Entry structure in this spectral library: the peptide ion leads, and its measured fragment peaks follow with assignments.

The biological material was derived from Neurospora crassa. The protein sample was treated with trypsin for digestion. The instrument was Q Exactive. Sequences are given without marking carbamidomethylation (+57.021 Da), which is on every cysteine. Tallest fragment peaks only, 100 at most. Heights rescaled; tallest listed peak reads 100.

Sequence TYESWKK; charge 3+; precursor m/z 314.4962
101.072 7
101.108 3 imm K
102.055 9 imm E
107.050 4
110.072 55
112.087 8
113.071 5
115.087 6
116.071 6
119.050 7
120.081 32
126.055 3
129.066 4
129.103 100 y1-H2O
130.066 5
130.087 24 y1-NH3
132.081 3
136.076 97 imm Y
141.102 8
147.044 4
147.113 29 y1
155.082 3
157.133 4
158.093 6
159.092 23 imm W
166.061 4
169.098 4
170.061 4
173.129 29
175.119 31
183.113 3
183.149 4
185.165 4
186.124 6
197.129 5
200.140 3
201.087 5
201.124 10
202.086 6
209.105 6
211.144 3
212.139 1
218.150 6
219.113 4
224.175 1
226.155 6
235.120 3
237.122 13 a2
244.166 7
246.124 5
246.154 1
247.109 3 b2-H2O
249.099 1
253.094 3
256.110 1
257.198 5 y2-H2O
258.182 3 y2-NH3
258.635 3
265.118 16 b2
268.141 1
272.172 6
274.119 4
274.186 1
275.208 14 y2
277.147 1
285.133 2
286.152 5
293.114 4
298.156 9
303.179 6
312.178 4
319.184 3
320.172 1
330.179 7 y5-H2O 2+
352.162 7
355.208 1
377.180 1
378.179 2
383.211 2
385.149 1
389.200 2
394.238 1
420.225 1
428.289 7
430.282 2
461.287 4 y3
490.297 3
496.251 1
516.262 3
517.310 3
518.315 5
527.291 2
529.311 5
530.306 1 y4-H2O
548.321 11 y4
587.353 6
639.275 1
640.273 3
659.348 3 y5-H2O
677.356 7 y5
Probability correct: 99%

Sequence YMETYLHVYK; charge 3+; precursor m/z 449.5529
101.071 2
102.055 3 imm E
104.053 11 imm M
107.049 1
110.072 29 imm H
116.071 2
119.050 10
120.081 11
129.102 17 y1-H2O
130.087 10 y1-NH3
136.076 100 imm Y
140.071 9
147.044 6
147.113 14 y1
158.081 3
158.093 1
164.070 2
166.061 1
170.063 2
171.113 1
173.128 6
174.092 6
175.119 6
178.133 1
185.092 4
185.164 1
187.108 1
188.074 8
197.129 2
199.107 4
199.181 10
201.124 4
203.102 1
206.129 3
209.140 8
213.087 4
219.113 43
223.155 4
227.103 4
233.096 8
234.123 1
235.145 2
237.137 11
247.108 1
251.150 10
252.108 3
261.090 5
261.155 3
265.118 1
267.117 12 a2
269.160 1
272.170 2
294.182 3
295.110 1 b2
310.177 9 y2
326.171 3
335.697 1
336.199 5
350.219 7 int LHV
376.150 2
382.188 2
400.267 1
409.240 4 y3
414.215 9 int YLH
420.233 1
432.256 1
444.293 8
452.226 1
487.265 3
508.277 1
509.278 1
513.279 4 int YLHV
513.350 1
515.260 4 int TYLH
545.337 2
546.304 8 y4
573.340 6
574.334 4
586.335 2
598.295 2
614.326 4
626.294 4
626.435 1
644.299 1
658.428 1
659.383 7 y5
670.391 7
671.391 8
672.384 1
709.404 1
725.358 2
822.446 2 y6
923.492 1 y7
Probability correct: 99%

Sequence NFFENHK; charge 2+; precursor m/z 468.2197
101.072 6
102.056 2 imm E
104.053 4
110.072 67 imm H
112.088 3
113.072 2
115.087 4
116.071 2
120.081 100 imm F
129.103 39 y1-H2O
130.066 13
130.087 8 y1-NH3
136.076 27
138.066 3
143.118 3
145.097 4
147.113 10 y1
156.077 5
157.134 8
158.092 5
159.076 4
159.091 2
166.061 7
169.134 14
172.076 3
172.108 2
173.129 3
175.087 11
175.119 20
183.150 11
185.129 2
185.165 3
186.088 3
187.143 2
195.089 2
195.113 2
197.104 2
201.124 2
207.088 4
207.111 2
208.072 3
209.104 4
211.144 5
217.098 12
217.136 8
219.150 11
223.156 4
224.115 3
225.099 17
228.171 3
231.113 2
234.124 37 a2
235.083 4
235.121 17
239.150 6
240.134 6
244.166 2
245.092 2 b2-NH3
245.132 4
246.156 12
248.115 2
251.150 5
252.109 7
254.151 2
262.118 2 b2
266.161 8 y2-H2O
267.149 4 y2-NH3
278.126 5
284.172 11 y2
305.129 4
322.115 4
322.152 3
337.186 2
340.126 6
346.152 2
353.157 3
363.140 3 int ENH-H2O
367.235 5
381.152 5 int ENH
398.215 6 y3
449.227 2
450.275 3
461.283 2
500.224 6
506.215 4
509.246 4 y4-H2O
510.230 3 y4-NH3
517.272 4
527.261 6 y4
546.229 3
577.252 6
586.341 3
588.308 3
656.312 2 y5-H2O
657.299 5 y5-NH3
674.325 15 y5
677.380 5
689.359 10
690.339 10
821.382 4
Probability correct: 99%